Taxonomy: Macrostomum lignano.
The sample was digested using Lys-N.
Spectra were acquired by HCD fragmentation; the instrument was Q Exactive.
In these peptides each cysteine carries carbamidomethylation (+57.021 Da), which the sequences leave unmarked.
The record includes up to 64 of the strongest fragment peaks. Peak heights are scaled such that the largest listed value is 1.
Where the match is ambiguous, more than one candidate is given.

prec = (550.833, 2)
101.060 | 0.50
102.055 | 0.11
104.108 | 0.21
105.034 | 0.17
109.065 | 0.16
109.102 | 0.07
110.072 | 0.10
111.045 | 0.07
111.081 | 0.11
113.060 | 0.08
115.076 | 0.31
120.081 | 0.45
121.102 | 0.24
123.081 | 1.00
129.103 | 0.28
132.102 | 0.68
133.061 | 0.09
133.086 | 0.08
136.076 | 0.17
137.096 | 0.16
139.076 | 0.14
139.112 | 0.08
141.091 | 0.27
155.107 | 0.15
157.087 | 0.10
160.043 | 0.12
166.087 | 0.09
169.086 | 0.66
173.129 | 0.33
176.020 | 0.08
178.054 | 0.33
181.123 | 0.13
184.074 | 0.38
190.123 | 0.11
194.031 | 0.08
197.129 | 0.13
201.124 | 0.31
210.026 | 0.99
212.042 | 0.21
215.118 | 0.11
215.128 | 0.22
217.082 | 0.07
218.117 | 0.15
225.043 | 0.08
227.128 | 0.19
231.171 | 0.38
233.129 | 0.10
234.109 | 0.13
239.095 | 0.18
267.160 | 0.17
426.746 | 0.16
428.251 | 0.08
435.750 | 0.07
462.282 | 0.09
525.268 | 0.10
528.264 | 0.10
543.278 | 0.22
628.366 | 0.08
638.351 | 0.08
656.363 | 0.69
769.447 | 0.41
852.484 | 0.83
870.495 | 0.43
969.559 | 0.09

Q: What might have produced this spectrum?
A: KGLEDLLTVL
Confidence: very high

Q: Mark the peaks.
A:
ion	m/z
imm E	102.06
y1	132.10
y2	231.17
b8-18^2	426.75
b4	428.25
b8^2	435.75
b5-18	525.27
b5	543.28
a6	628.37
b6-18	638.35
b6	656.36
b7	769.45
b8-18	852.48
b8	870.50
b9	969.56

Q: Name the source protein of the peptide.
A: SRP40_C domain-containing protein (A0A1I8I3W3), residues 66 to 75; the same sequence is also encoded elsewhere (other genes: 3).

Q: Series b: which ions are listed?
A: b4, b5, b6, b7, b8 and b9.